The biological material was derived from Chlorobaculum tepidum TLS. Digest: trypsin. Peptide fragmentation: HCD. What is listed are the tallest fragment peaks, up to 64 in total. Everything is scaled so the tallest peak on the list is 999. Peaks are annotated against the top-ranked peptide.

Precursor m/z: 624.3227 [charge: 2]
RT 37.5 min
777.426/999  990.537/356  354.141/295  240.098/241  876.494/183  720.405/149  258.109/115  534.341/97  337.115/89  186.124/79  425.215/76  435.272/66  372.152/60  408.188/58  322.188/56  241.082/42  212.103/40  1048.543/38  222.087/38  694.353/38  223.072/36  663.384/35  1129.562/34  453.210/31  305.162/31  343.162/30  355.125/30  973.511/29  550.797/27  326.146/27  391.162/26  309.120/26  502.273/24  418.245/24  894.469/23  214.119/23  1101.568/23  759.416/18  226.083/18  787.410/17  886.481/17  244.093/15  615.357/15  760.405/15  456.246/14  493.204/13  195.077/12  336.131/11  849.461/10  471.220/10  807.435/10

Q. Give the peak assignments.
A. 186.12 = internal NV-CO, 214.12 = internal NV, 226.08 = internal GGE-H2O, 240.10 = b2-H2O, 241.08 = b2-NH3, 244.09 = internal GGE, 258.11 = b2, 305.16 = y2-NH3, 322.19 = y2, 343.16 = internal VGGE, 354.14 = b3-H2O, 355.13 = b3-NH3, 372.15 = b3, 418.25 = y3-NH3, 435.27 = y3, 453.21 = b4-H2O, 471.22 = b4, 534.34 = y4, 550.80 = y10-H2O++, 663.38 = y5, 720.41 = y6, 759.42 = y7-H2O, 760.41 = y7-NH3, 777.43 = y7, 876.49 = y8, 973.51 = y9-NH3, 990.54 = y9, 1101.57 = y10-NH3

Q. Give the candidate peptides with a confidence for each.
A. EQNVGGEVLFR
Chance of being right: 99%

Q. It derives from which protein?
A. Small ribosomal subunit protein uS8 (rpsH, P59031), residues 119 to 129.

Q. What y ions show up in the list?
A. y2, y3, y4, y5, y6, y7, y8 and y9.